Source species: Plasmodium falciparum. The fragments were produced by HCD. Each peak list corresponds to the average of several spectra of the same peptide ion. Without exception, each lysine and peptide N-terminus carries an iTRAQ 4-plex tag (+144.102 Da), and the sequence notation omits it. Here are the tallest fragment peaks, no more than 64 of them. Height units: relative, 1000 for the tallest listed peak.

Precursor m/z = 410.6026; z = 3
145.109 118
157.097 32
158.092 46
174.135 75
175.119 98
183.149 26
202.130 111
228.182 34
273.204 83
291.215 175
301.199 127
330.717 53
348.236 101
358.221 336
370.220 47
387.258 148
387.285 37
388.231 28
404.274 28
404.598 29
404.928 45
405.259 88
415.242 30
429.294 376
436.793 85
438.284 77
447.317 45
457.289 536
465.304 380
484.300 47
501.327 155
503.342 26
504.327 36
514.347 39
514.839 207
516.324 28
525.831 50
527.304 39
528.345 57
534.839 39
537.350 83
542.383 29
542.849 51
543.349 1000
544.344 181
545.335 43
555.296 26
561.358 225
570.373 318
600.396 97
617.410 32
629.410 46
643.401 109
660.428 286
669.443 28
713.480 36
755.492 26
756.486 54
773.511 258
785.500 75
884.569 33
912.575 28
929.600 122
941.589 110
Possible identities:
#1 GVGVLVNKR, probability 0.99
Modified residues: only the fixed ones
Elemental formula: C49[13C]6H100N16[15N]2O13
Share of listed intensity explained: 76%
Bond coverage: 8 of 8
Order taken from the database: none
Ion assignments:
m/z 543.35: y3-H2O
m/z 457.29: b4
m/z 465.30: y7^2
m/z 429.29: a4
m/z 358.22: b3
m/z 570.37: b5
m/z 660.43: y4
m/z 773.51: y5
m/z 561.36: y3
m/z 514.84: y8^2
m/z 544.34: y3-H2O+i
m/z 387.26: y5^2
m/z 301.20: b2
m/z 929.60: y7
m/z 145.11: tag ion
m/z 202.13: b1
m/z 643.40: y4-NH3
m/z 175.12: y1
m/z 436.79: y6^2
m/z 273.20: a2
m/z 174.14: a1
m/z 528.35: b8^2
m/z 756.49: y5-NH3
m/z 330.72: y4^2
m/z 158.09: y1-NH3
m/z 404.93: p-NH3^3
m/z 447.32: y2
m/z 157.10: int(VG)
m/z 542.38: a5
m/z 404.60: p-H2O^3
m/z 669.44: b6
m/z 912.58: y7-NH3